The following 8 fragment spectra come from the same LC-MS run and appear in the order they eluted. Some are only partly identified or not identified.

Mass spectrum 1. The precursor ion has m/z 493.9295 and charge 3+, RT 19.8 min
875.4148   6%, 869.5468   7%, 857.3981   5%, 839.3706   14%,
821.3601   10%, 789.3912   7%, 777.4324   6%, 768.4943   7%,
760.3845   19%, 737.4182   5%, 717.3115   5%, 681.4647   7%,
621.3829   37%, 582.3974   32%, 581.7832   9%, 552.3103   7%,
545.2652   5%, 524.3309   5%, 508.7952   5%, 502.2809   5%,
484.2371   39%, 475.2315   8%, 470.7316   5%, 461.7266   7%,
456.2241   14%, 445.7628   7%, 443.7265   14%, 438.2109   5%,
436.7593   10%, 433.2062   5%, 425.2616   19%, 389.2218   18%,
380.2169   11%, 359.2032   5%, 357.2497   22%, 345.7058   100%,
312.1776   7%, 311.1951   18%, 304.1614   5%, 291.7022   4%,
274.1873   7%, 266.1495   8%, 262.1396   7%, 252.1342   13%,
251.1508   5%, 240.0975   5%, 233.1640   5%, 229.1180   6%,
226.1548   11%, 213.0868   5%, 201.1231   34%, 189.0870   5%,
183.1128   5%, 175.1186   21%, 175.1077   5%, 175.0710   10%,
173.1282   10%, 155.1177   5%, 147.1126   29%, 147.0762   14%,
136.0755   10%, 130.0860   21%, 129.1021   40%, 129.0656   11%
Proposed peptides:
* SSTTSM[+15.9949]TSVPKPLK (very strong)
Molecular formula: C62H110N16O23S; Calculated monoisotopic mass: 1478.7650 Da; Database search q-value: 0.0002
Ion assignments:
875.4148   6% [?], 869.5468   7% [y8+], 857.3981   5% [?], 839.3706   14% [?],
821.3601   10% [?], 789.3912   7% [?], 777.4324   6% [?], 768.4943   7% [y7+],
760.3845   19% [?], 737.4182   5% [?], 717.3115   5% [?], 681.4647   7% [y6+],
621.3829   37% [?], 582.3974   32% [y5+], 581.7832   9% [?], 552.3103   7% [y10++],
545.2652   5% [?], 524.3309   5% [?], 508.7952   5% [y9++], 502.2809   5% [?],
484.2371   39% [?], 475.2315   8% [?], 470.7316   5% [?], 461.7266   7% [?],
456.2241   14% [?], 445.7628   7% [?], 443.7265   14% [?], 438.2109   5% [?],
436.7593   10% [?], 433.2062   5% [?], 425.2616   19% [?], 389.2218   18% [?],
380.2169   11% [?], 359.2032   5% [?], 357.2497   22% [y3+], 345.7058   100% [?],
312.1776   7% [?], 311.1951   18% [?], 304.1614   5% [?], 291.7022   4% [y5++],
274.1873   7% [?], 266.1495   8% [?], 262.1396   7% [?], 252.1342   13% [?],
251.1508   5% [?], 240.0975   5% [?], 233.1640   5% [?], 229.1180   6% [?],
226.1548   11% [?], 213.0868   5% [?], 201.1231   34% [?], 189.0870   5% [?],
183.1128   5% [?], 175.1186   21% [?], 175.1077   5% [?], 175.0710   10% [b2+],
173.1282   10% [?], 155.1177   5% [?], 147.1126   29% [y1+], 147.0762   14% [a2+],
136.0755   10% [?], 130.0860   21% [y1-NH3+], 129.1021   40% [y1-H2O+], 129.0656   11% [?]

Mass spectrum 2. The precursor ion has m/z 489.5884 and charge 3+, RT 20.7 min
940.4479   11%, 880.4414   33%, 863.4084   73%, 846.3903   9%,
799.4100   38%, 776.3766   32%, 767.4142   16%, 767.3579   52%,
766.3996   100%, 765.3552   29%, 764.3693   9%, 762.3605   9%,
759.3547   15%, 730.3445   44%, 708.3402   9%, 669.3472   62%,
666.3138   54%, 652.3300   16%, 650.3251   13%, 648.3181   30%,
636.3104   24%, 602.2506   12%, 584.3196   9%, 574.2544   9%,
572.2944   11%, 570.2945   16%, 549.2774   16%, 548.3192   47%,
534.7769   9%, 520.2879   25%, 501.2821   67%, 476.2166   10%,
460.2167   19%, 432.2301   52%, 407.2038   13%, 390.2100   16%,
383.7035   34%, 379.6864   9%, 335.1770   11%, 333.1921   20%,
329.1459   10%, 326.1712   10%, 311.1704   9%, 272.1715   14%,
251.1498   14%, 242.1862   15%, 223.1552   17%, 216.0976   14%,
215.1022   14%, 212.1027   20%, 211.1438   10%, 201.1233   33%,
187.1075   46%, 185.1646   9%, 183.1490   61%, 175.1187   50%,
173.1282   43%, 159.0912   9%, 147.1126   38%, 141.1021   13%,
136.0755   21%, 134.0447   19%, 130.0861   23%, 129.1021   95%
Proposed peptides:
* DVLEVYGTGVASTR (strong)
Molecular formula: C63H103N17O23; Calculated monoisotopic mass: 1465.7413 Da; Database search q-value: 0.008
Ion assignments:
940.4479   11% [?], 880.4414   33% [?], 863.4084   73% [?], 846.3903   9% [?],
799.4100   38% [?], 776.3766   32% [b7+], 767.4142   16% [?], 767.3579   52% [?],
766.3996   100% [?], 765.3552   29% [?], 764.3693   9% [?], 762.3605   9% [?],
759.3547   15% [?], 730.3445   44% [?], 708.3402   9% [?], 669.3472   62% [?],
666.3138   54% [?], 652.3300   16% [?], 650.3251   13% [?], 648.3181   30% [?],
636.3104   24% [?], 602.2506   12% [?], 584.3196   9% [?], 574.2544   9% [?],
572.2944   11% [?], 570.2945   16% [y11++], 549.2774   16% [?], 548.3192   47% [?],
534.7769   9% [?], 520.2879   25% [?], 501.2821   67% [?], 476.2166   10% [?],
460.2167   19% [?], 432.2301   52% [?], 407.2038   13% [?], 390.2100   16% [?],
383.7035   34% [?], 379.6864   9% [?], 335.1770   11% [?], 333.1921   20% [?],
329.1459   10% [?], 326.1712   10% [?], 311.1704   9% [?], 272.1715   14% [?],
251.1498   14% [?], 242.1862   15% [?], 223.1552   17% [?], 216.0976   14% [?],
215.1022   14% [b2+], 212.1027   20% [?], 211.1438   10% [?], 201.1233   33% [?],
187.1075   46% [a2+], 185.1646   9% [?], 183.1490   61% [?], 175.1187   50% [y1+],
173.1282   43% [?], 159.0912   9% [?], 147.1126   38% [?], 141.1021   13% [?],
136.0755   21% [imm(Y)], 134.0447   19% [?], 130.0861   23% [?], 129.1021   95% [?]

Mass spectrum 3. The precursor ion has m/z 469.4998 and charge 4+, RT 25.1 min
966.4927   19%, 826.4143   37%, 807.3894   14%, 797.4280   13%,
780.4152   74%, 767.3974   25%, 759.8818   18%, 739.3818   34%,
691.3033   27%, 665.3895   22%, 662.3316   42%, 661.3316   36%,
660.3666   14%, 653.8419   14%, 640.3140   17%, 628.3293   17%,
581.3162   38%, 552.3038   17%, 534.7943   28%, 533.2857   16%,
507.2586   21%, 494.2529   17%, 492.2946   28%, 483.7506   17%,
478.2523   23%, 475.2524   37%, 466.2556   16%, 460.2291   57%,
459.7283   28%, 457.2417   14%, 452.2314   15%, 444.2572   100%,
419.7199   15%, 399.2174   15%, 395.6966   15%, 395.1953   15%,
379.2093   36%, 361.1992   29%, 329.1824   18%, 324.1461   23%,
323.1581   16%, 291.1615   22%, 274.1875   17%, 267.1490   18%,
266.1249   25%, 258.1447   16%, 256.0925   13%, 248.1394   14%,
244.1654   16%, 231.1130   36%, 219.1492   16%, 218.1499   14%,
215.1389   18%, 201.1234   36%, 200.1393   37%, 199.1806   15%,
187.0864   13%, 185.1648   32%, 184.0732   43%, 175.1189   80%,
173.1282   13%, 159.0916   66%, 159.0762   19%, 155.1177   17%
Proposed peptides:
* HQLLEADISAHEDRLK (strong)
Molecular formula: C80H131N25O27; Calculated monoisotopic mass: 1873.9646 Da; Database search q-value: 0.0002
Ion assignments:
966.4927   19% [?], 826.4143   37% [?], 807.3894   14% [?], 797.4280   13% [y6+],
780.4152   74% [?], 767.3974   25% [?], 759.8818   18% [?], 739.3818   34% [?],
691.3033   27% [?], 665.3895   22% [?], 662.3316   42% [?], 661.3316   36% [?],
660.3666   14% [y5+], 653.8419   14% [?], 640.3140   17% [?], 628.3293   17% [?],
581.3162   38% [?], 552.3038   17% [?], 534.7943   28% [y9++], 533.2857   16% [?],
507.2586   21% [?], 494.2529   17% [?], 492.2946   28% [b4+], 483.7506   17% [?],
478.2523   23% [y8++], 475.2524   37% [?], 466.2556   16% [?], 460.2291   57% [?],
459.7283   28% [?], 457.2417   14% [?], 452.2314   15% [b8-NH3++], 444.2572   100% [?],
419.7199   15% [?], 399.2174   15% [y6++], 395.6966   15% [b7-H2O++ isotope], 395.1953   15% [b7-H2O++],
379.2093   36% [b3+], 361.1992   29% [b3-H2O+], 329.1824   18% [?], 324.1461   23% [?],
323.1581   16% [?], 291.1615   22% [?], 274.1875   17% [?], 267.1490   18% [?],
266.1249   25% [b2+], 258.1447   16% [?], 256.0925   13% [?], 248.1394   14% [?],
244.1654   16% [?], 231.1130   36% [?], 219.1492   16% [?], 218.1499   14% [?],
215.1389   18% [?], 201.1234   36% [?], 200.1393   37% [y3-NH3++], 199.1806   15% [?],
187.0864   13% [?], 185.1648   32% [?], 184.0732   43% [?], 175.1189   80% [?],
173.1282   13% [?], 159.0916   66% [?], 159.0762   19% [?], 155.1177   17% [?]

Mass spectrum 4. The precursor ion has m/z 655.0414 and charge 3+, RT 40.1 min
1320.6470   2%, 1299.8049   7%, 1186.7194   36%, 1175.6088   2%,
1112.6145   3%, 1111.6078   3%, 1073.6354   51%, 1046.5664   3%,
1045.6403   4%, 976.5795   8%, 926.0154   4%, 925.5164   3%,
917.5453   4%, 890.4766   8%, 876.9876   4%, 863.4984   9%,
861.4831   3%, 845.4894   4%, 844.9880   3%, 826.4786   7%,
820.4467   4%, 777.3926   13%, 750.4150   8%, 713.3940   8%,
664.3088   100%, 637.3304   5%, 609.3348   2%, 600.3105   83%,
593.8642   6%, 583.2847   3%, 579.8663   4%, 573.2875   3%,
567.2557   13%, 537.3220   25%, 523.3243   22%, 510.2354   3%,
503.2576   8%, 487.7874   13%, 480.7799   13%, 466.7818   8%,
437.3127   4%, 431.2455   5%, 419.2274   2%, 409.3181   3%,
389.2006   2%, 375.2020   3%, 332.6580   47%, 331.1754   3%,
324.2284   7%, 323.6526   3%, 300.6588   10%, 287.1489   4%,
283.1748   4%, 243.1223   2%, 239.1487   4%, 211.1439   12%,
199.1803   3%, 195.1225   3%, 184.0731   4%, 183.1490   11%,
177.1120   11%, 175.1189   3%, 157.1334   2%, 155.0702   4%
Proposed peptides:
* LPLLLTHEGVLLPGSTM[+15.9949]R (very strong)
Molecular formula: C88H151N23O25S; Calculated monoisotopic mass: 1962.0972 Da; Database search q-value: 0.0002
Ion assignments:
1320.6470   2% [?], 1299.8049   7% [b12+], 1186.7194   36% [b11+], 1175.6088   2% [y11+],
1112.6145   3% [y11-CH4SO+ isotope], 1111.6078   3% [y11-CH4SO+], 1073.6354   51% [b10+], 1046.5664   3% [y10+],
1045.6403   4% [a10+], 976.5795   8% [?], 926.0154   4% [y17++ isotope], 925.5164   3% [y17++],
917.5453   4% [b8+], 890.4766   8% [y8+], 876.9876   4% [y16++], 863.4984   9% [?],
861.4831   3% [?], 845.4894   4% [y16-CH4SO++ isotope], 844.9880   3% [y16-CH4SO++], 826.4786   7% [y8-CH4SO+],
820.4467   4% [y15++], 777.3926   13% [y7+], 750.4150   8% [?], 713.3940   8% [y7-CH4SO+],
664.3088   100% [y6+], 637.3304   5% [?], 609.3348   2% [?], 600.3105   83% [y6-CH4SO+],
593.8642   6% [b11++], 583.2847   3% [?], 579.8663   4% [?], 573.2875   3% [?],
567.2557   13% [y5+], 537.3220   25% [b10++], 523.3243   22% [?], 510.2354   3% [y4+],
503.2576   8% [y5-CH4SO+], 487.7874   13% [b9++], 480.7799   13% [?], 466.7818   8% [?],
437.3127   4% [b4+], 431.2455   5% [?], 419.2274   2% [?], 409.3181   3% [a4+],
389.2006   2% [y7++], 375.2020   3% [?], 332.6580   47% [y6++], 331.1754   3% [?],
324.2284   7% [b3+], 323.6526   3% [y6-H2O++], 300.6588   10% [y6-CH4SO++], 287.1489   4% [?],
283.1748   4% [?], 243.1223   2% [?], 239.1487   4% [?], 211.1439   12% [b2+],
199.1803   3% [?], 195.1225   3% [?], 184.0731   4% [?], 183.1490   11% [a2+],
177.1120   11% [?], 175.1189   3% [y1+], 157.1334   2% [?], 155.0702   4% [?]

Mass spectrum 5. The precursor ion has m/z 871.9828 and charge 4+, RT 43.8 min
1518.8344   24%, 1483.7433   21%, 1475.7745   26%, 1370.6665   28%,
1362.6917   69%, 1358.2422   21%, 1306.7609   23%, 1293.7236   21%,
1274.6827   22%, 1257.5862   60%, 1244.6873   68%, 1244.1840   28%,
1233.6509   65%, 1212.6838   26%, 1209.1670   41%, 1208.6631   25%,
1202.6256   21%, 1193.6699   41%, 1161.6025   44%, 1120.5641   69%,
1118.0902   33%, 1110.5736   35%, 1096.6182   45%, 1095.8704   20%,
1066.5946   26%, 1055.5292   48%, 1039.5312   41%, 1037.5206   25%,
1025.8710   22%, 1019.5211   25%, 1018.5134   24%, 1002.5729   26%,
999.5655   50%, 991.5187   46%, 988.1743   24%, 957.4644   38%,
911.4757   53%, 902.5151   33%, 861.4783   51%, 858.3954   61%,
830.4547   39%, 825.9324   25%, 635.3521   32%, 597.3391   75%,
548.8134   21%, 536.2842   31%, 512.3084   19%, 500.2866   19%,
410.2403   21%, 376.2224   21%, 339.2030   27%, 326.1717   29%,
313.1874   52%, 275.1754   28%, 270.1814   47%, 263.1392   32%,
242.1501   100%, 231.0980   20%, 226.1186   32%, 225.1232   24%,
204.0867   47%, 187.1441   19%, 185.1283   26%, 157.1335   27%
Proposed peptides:
* LQAAATLTEVANGIESLGVKPDLPPPPSKAPM[+15.9949]KK (strong)
Molecular formula: C155H262N40O48S; Calculated monoisotopic mass: 3483.9011 Da; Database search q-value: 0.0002
Ion assignments:
1518.8344   24% [y14+], 1483.7433   21% [?], 1475.7745   26% [?], 1370.6665   28% [?],
1362.6917   69% [?], 1358.2422   21% [y26++], 1306.7609   23% [y12+], 1293.7236   21% [y25++],
1274.6827   22% [?], 1257.5862   60% [?], 1244.6873   68% [y24++ isotope], 1244.1840   28% [y24++],
1233.6509   65% [?], 1212.6838   26% [?], 1209.1670   41% [y23++ isotope], 1208.6631   25% [y23++],
1202.6256   21% [?], 1193.6699   41% [y11+], 1161.6025   44% [?], 1120.5641   69% [?],
1118.0902   33% [?], 1110.5736   35% [?], 1096.6182   45% [y10+], 1095.8704   20% [?],
1066.5946   26% [y20++], 1055.5292   48% [?], 1039.5312   41% [?], 1037.5206   25% [?],
1025.8710   22% [?], 1019.5211   25% [?], 1018.5134   24% [?], 1002.5729   26% [?],
999.5655   50% [y9+], 991.5187   46% [?], 988.1743   24% [?], 957.4644   38% [?],
911.4757   53% [?], 902.5151   33% [y8+], 861.4783   51% [?], 858.3954   61% [?],
830.4547   39% [?], 825.9324   25% [?], 635.3521   32% [?], 597.3391   75% [y11++],
548.8134   21% [y10++], 536.2842   31% [?], 512.3084   19% [?], 500.2866   19% [y9++],
410.2403   21% [PPSK internal], 376.2224   21% [?], 339.2030   27% [?], 326.1717   29% [PDL internal],
313.1874   52% [b3+], 275.1754   28% [?], 270.1814   47% [LGV internal], 263.1392   32% [?],
242.1501   100% [b2+], 231.0980   20% [?], 226.1186   32% [?], 225.1232   24% [b2-NH3+],
204.0867   47% [?], 187.1441   19% [?], 185.1283   26% [?], 157.1335   27% [?]

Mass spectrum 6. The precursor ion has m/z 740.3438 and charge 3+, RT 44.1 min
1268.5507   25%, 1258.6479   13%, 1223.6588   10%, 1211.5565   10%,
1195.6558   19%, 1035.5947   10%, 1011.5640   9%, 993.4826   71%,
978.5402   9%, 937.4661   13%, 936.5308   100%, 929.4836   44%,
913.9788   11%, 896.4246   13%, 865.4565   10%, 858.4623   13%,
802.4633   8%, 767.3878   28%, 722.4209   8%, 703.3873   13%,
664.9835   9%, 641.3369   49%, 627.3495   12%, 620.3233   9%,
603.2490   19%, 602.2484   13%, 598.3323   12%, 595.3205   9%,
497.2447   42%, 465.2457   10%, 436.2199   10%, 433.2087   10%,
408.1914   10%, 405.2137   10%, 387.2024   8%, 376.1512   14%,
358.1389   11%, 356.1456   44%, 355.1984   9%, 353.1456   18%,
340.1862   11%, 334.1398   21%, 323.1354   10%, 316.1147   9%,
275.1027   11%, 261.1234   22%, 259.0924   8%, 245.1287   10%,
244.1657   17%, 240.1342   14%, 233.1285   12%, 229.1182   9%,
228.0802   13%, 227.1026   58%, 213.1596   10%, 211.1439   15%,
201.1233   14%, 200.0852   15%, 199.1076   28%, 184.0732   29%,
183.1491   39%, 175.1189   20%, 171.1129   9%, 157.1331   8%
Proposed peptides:
* ADFVLM[+15.9949]DTVSMPEFM[+15.9949]ANLR (moderate)
* ADFVLMDTVSM[+15.9949]PEFM[+15.9949]ANLR (very weak)
Ion assignments (first sequence):
1268.5507   25% [?], 1258.6479   13% [?], 1223.6588   10% [?], 1211.5565   10% [y10+],
1195.6558   19% [?], 1035.5947   10% [?], 1011.5640   9% [?], 993.4826   71% [y8+],
978.5402   9% [?], 937.4661   13% [?], 936.5308   100% [?], 929.4836   44% [y8-CH4SO+],
913.9788   11% [?], 896.4246   13% [y7+], 865.4565   10% [?], 858.4623   13% [?],
802.4633   8% [?], 767.3878   28% [y6+], 722.4209   8% [?], 703.3873   13% [y6-CH4SO+],
664.9835   9% [?], 641.3369   49% [?], 627.3495   12% [?], 620.3233   9% [y5+],
603.2490   19% [?], 602.2484   13% [?], 598.3323   12% [?], 595.3205   9% [?],
497.2447   42% [y8++], 465.2457   10% [y8-CH4SO++], 436.2199   10% [?], 433.2087   10% [b4+],
408.1914   10% [?], 405.2137   10% [a4+], 387.2024   8% [?], 376.1512   14% [?],
358.1389   11% [?], 356.1456   44% [?], 355.1984   9% [?], 353.1456   18% [?],
340.1862   11% [?], 334.1398   21% [b3+], 323.1354   10% [?], 316.1147   9% [?],
275.1027   11% [?], 261.1234   22% [?], 259.0924   8% [?], 245.1287   10% [?],
244.1657   17% [?], 240.1342   14% [?], 233.1285   12% [?], 229.1182   9% [?],
228.0802   13% [?], 227.1026   58% [?], 213.1596   10% [?], 211.1439   15% [?],
201.1233   14% [?], 200.0852   15% [?], 199.1076   28% [?], 184.0732   29% [?],
183.1491   39% [?], 175.1189   20% [y1+], 171.1129   9% [?], 157.1331   8% [?]

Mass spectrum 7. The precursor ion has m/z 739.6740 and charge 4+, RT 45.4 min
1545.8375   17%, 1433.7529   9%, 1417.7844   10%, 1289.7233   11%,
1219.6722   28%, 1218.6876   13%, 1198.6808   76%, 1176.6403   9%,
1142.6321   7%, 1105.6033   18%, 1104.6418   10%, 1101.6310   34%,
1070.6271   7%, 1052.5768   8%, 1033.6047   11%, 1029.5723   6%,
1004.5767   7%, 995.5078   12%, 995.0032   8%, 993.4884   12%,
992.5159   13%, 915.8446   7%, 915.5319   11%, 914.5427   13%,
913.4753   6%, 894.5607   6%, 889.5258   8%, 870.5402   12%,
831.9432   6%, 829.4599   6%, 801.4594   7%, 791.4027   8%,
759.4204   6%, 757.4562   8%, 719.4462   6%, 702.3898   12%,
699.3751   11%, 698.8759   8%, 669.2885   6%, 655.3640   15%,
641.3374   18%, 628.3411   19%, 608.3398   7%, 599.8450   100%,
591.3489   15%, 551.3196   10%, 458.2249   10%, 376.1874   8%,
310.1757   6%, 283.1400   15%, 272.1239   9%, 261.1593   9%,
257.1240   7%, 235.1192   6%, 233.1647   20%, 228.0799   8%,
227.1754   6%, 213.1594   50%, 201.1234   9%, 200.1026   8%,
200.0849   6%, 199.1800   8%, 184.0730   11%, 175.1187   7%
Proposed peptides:
* VLLFSLPHPEALLAQQPPDAVKPAIYK (strong)
Molecular formula: C141H223N33O36; Calculated monoisotopic mass: 2954.6634 Da; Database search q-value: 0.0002
Ion assignments:
1545.8375   17% [?], 1433.7529   9% [?], 1417.7844   10% [?], 1289.7233   11% [?],
1219.6722   28% [?], 1218.6876   13% [?], 1198.6808   76% [y11+], 1176.6403   9% [?],
1142.6321   7% [?], 1105.6033   18% [?], 1104.6418   10% [?], 1101.6310   34% [y10+],
1070.6271   7% [?], 1052.5768   8% [?], 1033.6047   11% [?], 1029.5723   6% [?],
1004.5767   7% [?], 995.5078   12% [?], 995.0032   8% [?], 993.4884   12% [?],
992.5159   13% [?], 915.8446   7% [?], 915.5319   11% [?], 914.5427   13% [?],
913.4753   6% [?], 894.5607   6% [?], 889.5258   8% [b8-H2O+], 870.5402   12% [?],
831.9432   6% [?], 829.4599   6% [?], 801.4594   7% [?], 791.4027   8% [?],
759.4204   6% [?], 757.4562   8% [?], 719.4462   6% [y6+], 702.3898   12% [?],
699.3751   11% [?], 698.8759   8% [?], 669.2885   6% [?], 655.3640   15% [y12-NH3++],
641.3374   18% [?], 628.3411   19% [?], 608.3398   7% [PPDAVK internal], 599.8450   100% [y11++],
591.3489   15% [y5+], 551.3196   10% [y10++], 458.2249   10% [?], 376.1874   8% [?],
310.1757   6% [y2+], 283.1400   15% [?], 272.1239   9% [?], 261.1593   9% [?],
257.1240   7% [?], 235.1192   6% [?], 233.1647   20% [?], 228.0799   8% [?],
227.1754   6% [?], 213.1594   50% [b2+], 201.1234   9% [?], 200.1026   8% [?],
200.0849   6% [?], 199.1800   8% [?], 184.0730   11% [?], 175.1187   7% [?]

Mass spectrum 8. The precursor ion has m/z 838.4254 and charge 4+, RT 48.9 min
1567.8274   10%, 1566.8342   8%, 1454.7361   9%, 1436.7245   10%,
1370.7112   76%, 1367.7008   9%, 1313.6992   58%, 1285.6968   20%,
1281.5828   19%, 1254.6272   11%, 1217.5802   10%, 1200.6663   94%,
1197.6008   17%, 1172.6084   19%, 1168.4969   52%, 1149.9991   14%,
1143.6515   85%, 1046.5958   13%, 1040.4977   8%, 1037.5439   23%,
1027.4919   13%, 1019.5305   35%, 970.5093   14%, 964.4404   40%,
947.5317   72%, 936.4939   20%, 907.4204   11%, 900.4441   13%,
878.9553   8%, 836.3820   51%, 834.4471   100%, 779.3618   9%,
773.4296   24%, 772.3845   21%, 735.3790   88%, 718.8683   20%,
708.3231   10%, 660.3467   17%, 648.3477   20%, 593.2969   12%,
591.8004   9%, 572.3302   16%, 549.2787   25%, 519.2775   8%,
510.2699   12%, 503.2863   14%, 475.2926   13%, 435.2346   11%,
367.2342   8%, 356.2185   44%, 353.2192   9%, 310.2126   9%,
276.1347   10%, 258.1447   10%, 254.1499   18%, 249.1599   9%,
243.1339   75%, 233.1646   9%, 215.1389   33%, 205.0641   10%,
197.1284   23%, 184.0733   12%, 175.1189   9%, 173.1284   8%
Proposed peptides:
* LELFPVELEKDSEGLGISIIGM[+15.9949]GAGADM[+15.9949]GLEK (strong)
Molecular formula: C146H240N34O51S2; Calculated monoisotopic mass: 3349.6673 Da; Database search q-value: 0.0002
Ion assignments:
1567.8274   10% [?], 1566.8342   8% [?], 1454.7361   9% [?], 1436.7245   10% [?],
1370.7112   76% [?], 1367.7008   9% [?], 1313.6992   58% [b11+], 1285.6968   20% [a11+],
1281.5828   19% [y13+], 1254.6272   11% [?], 1217.5802   10% [y13-CH4SO+], 1200.6663   94% [?],
1197.6008   17% [?], 1172.6084   19% [?], 1168.4969   52% [y12+], 1149.9991   14% [?],
1143.6515   85% [?], 1046.5958   13% [?], 1040.4977   8% [?], 1037.5439   23% [?],
1027.4919   13% [?], 1019.5305   35% [?], 970.5093   14% [?], 964.4404   40% [y10+],
947.5317   72% [?], 936.4939   20% [?], 907.4204   11% [y9+], 900.4441   13% [y10-CH4SO+],
878.9553   8% [b16++], 836.3820   51% [y8+], 834.4471   100% [?], 779.3618   9% [y7+],
773.4296   24% [?], 772.3845   21% [y8-CH4SO+], 735.3790   88% [?], 718.8683   20% [?],
708.3231   10% [y6+], 660.3467   17% [?], 648.3477   20% [b11-H2O++], 593.2969   12% [y5+],
591.8004   9% [?], 572.3302   16% [?], 549.2787   25% [?], 519.2775   8% [?],
510.2699   12% [?], 503.2863   14% [b4+], 475.2926   13% [a4+], 435.2346   11% [?],
367.2342   8% [?], 356.2185   44% [b3+], 353.2192   9% [?], 310.2126   9% [?],
276.1347   10% [?], 258.1447   10% [y2-H2O+], 254.1499   18% [?], 249.1599   9% [?],
243.1339   75% [b2+], 233.1646   9% [?], 215.1389   33% [a2+], 205.0641   10% [?],
197.1284   23% [?], 184.0733   12% [?], 175.1189   9% [?], 173.1284   8% [?]
Probable second peptide in the scan: FRENLIYTYIGPVLVSVNPYR (3+), giving y1+ 175.1189, y3+ 435.2346, y4+ 549.2787, b5+ 660.3467, y6+ 735.3790, b6+ 773.4296, y7+ 834.4471, b7+ 936.4939, y8+ 947.5317, b8+ 1037.5439, y9+ 1046.5958, y10+ 1143.6515, y11+ 1200.6663, b11+ 1370.7112, b13+ 1566.8342

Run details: The biological source of the sample is Homo sapiens. Sample conditions: material: gel band of OGT protein; extract: SDS-PAGE in-gel trypsin digest. Protein digestion was performed with trypsin. Instrument = Orbitrap Fusion Lumos; fragmentation = HCD.